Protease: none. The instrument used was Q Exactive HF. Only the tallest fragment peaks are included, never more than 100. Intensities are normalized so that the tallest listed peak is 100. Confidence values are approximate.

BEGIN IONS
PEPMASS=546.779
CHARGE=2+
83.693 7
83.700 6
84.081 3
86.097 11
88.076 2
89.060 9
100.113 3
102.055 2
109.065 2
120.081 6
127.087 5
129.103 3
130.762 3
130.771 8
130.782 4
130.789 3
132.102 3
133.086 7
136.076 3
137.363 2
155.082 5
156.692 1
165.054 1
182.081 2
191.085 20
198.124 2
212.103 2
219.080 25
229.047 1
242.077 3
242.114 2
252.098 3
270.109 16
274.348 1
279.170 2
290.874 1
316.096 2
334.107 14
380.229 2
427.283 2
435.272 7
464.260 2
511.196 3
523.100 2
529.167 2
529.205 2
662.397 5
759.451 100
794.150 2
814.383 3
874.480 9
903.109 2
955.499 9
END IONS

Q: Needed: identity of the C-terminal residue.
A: L/I, that is, leucine or isoleucine.

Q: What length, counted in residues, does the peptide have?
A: Residues: 9.

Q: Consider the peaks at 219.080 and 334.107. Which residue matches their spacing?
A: The peaks are 115.027 apart, matching aspartate (D) with residue mass 115.027.

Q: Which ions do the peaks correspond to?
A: 86.097 = Imm-L/I, 120.081 = Imm-F, 132.102 = y1, 155.082 = b2-CH4SO, 191.085 = a2, 212.103 = PN internal, 219.080 = b2, 270.109 = b3-CH4SO, 279.170 = y2, 316.096 = b3-H2O, 334.107 = b3, 380.229 = y6^2, 435.272 = y3, 464.260 = y8-H2O^2, 662.397 = y5, 759.451 = y6, 814.383 = b7, 874.480 = y7

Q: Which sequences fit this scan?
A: M[Oxidation]ADPNIRFL
P(correct): 0.99
Next best: none

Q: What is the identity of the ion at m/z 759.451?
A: The ion y6 gives the peak at m/z 759.451; it corresponds to the last 6 residues (PNIRFL), charge 1+.

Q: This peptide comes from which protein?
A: Stimulator of interferon genes protein (STING1, Q86WV6), residues 214 to 222.

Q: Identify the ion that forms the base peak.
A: m/z 759.451 represents y6, namely the last 6 residues (PNIRFL), charge 1+.

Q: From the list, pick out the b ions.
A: b2, b3 and b7.